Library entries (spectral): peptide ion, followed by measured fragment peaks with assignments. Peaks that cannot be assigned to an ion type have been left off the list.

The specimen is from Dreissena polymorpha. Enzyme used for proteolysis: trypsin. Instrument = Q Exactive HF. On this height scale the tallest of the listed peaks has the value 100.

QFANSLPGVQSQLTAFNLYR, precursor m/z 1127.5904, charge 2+
[175.12,4.33] <y1>,
[186.09,4.67] <int AN>,
[202.08,3.01] <int NS>,
[248.14,5.05] <a2>,
[254.15,2.45] <int PGV>,
[255.11,3.79] <int ANS-H2O>,
[258.12,2.59] <b2-H2O>,
[273.12,2.92] <int ANS>,
[276.13,4.90] <b2>,
[330.14,4.66] <b3-NH3>,
[333.16,2.55] <int FAN>,
[338.18,2.78] <y2>,
[347.17,6.67] <b3>,
[382.21,4.43] <int PGVQ>,
[443.21,3.56] <b4-H2O>,
[461.21,2.08] <b4>,
[530.23,3.82] <b5-H2O>,
[531.22,9.30] <b5-NH3>,
[565.31,4.23] <y4>,
[598.30,2.67] <y10-NH3++>,
[643.32,3.51] <b6-H2O>,
[644.31,3.63] <b6-NH3>,
[661.33,2.42] <b6>,
[712.38,4.49] <y5>,
[783.42,4.74] <y6>,
[797.42,5.28] <y14++>,
[884.46,7.99] <y7>,
[997.55,4.68] <y8>,
[1118.59,2.89] <precursor-H2O++>,
[1125.61,3.46] <y9>,
[1212.64,9.70] <y10>,
[1323.68,3.23] <y11-NH3>,
[1340.70,14.83] <y11>,
[1439.78,3.10] <y12>,
[1496.80,5.93] <y13>,
[1575.83,2.40] <y14-H2O>,
[1576.82,6.72] <y14-NH3>,
[1593.84,100.00] <y14>,
[1706.92,5.21] <y15>,
[1793.97,4.12] <y16>
Estimated confidence: 99%

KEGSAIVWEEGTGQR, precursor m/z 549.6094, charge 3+
[131.08,2.41] <int SA-CO>,
[158.09,6.99] <y1-NH3>,
[159.08,6.35] <int SA>,
[159.09,100.00] <imm(W)>,
[175.12,22.61] <y1>,
[186.09,2.55] <int GQ>,
[240.13,2.30] <b2-H2O>,
[258.14,2.34] <b2>,
[286.15,10.30] <y2-NH3>,
[303.18,2.22] <y2>,
[315.17,3.32] <b3>,
[316.13,7.75] <int WE>,
[329.18,8.80] <int GSAI>,
[343.17,2.58] <y3-NH3>,
[345.14,6.32] <int EGSA>,
[360.20,21.86] <y3>,
[455.22,6.52] <b5-H2O>,
[461.25,11.20] <y4>,
[473.24,14.84] <b5>,
[500.26,2.12] <y5-H2O>,
[518.27,63.53] <y5>,
[558.32,13.06] <a6>,
[568.31,6.60] <b6-H2O>,
[586.32,39.45] <b6>,
[629.30,13.17] <y6-H2O>,
[647.31,59.47] <y6>,
[657.39,8.21] <a7>,
[667.37,3.15] <b7-H2O>,
[685.39,33.18] <b7>,
[758.35,19.32] <y7-H2O>,
[776.35,45.73] <y7>,
[871.46,9.19] <b8>,
[962.43,29.71] <y8>,
[1000.50,2.13] <b9>
Estimated confidence: 99%

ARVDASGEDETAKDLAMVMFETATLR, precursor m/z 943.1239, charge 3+
[200.14,10.25] <int AK>,
[201.12,5.59] <int DL-CO>,
[211.12,10.18] <b2-NH3>,
[215.14,10.19] <int TL>,
[229.12,12.10] <int DL>,
[300.15,22.30] <int DLA>,
[315.17,10.40] <int AKD>,
[428.25,9.76] <int AKDL>,
[442.24,22.86] <b4>,
[561.34,22.18] <y5>,
[600.31,11.33] <b6>,
[690.38,18.75] <y6>,
[714.33,26.78] <b14-H2O++>,
[723.33,64.31] <b14++>,
[779.87,17.29] <b15++>,
[786.37,21.34] <b8>,
[815.39,10.36] <b16++>,
[837.45,49.78] <y7>,
[901.40,48.46] <b9>,
[968.49,100.00] <y8>,
[1030.44,34.18] <b10>,
[1067.55,74.66] <y9>,
[1103.50,9.22] <a11>,
[1113.48,10.99] <b11-H2O>,
[1131.48,33.45] <b11>,
[1174.53,33.67] <a12>,
[1184.54,10.61] <b22++>,
[1198.59,91.99] <y10>,
[1202.52,65.58] <b12>,
[1269.63,86.04] <y11>,
[1330.62,9.70] <b13>,
[1382.73,35.01] <y12>,
[1445.66,8.96] <b14>,
[1497.74,46.75] <y13>,
[1625.83,10.86] <y14>
Estimated confidence: 99%